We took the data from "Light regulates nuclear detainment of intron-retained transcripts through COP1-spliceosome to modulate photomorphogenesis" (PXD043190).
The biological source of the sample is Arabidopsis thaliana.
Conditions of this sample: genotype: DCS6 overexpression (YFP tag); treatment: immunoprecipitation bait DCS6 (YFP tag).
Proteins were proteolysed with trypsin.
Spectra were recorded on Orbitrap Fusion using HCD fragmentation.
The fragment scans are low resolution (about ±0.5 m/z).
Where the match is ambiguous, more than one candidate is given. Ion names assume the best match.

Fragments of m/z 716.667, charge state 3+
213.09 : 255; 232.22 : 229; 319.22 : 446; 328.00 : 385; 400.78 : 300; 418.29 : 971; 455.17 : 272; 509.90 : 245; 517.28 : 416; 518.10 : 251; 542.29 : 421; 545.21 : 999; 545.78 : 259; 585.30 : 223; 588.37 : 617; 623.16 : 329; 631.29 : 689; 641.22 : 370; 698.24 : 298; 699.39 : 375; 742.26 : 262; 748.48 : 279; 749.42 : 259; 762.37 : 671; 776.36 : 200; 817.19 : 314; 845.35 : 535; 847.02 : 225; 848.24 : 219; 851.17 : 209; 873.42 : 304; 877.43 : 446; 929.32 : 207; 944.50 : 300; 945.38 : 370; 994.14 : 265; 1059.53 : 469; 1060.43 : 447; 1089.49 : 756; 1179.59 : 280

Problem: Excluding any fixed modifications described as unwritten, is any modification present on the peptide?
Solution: No.

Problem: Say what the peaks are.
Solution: y2 (232.22), y3 (319.22), y4 (418.29), b4 (455.17), y5 (517.28), b5 (542.29), y10²⁺ (545.21), y6 (631.29), b6 (641.22), b7 (698.24), y7 (762.37), b8 (845.35), y8 (877.43), b9 (944.50), b10 (1059.53), y10 (1089.49)

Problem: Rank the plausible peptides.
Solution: SVMHSVGFVDPDDMNVVSGR (0.99)

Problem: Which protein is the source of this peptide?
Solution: Dehydrogenase/reductase SDR family member FEY (FEY, F4JJR8), residues 199 to 218; it is shared, with other genes numbering 1.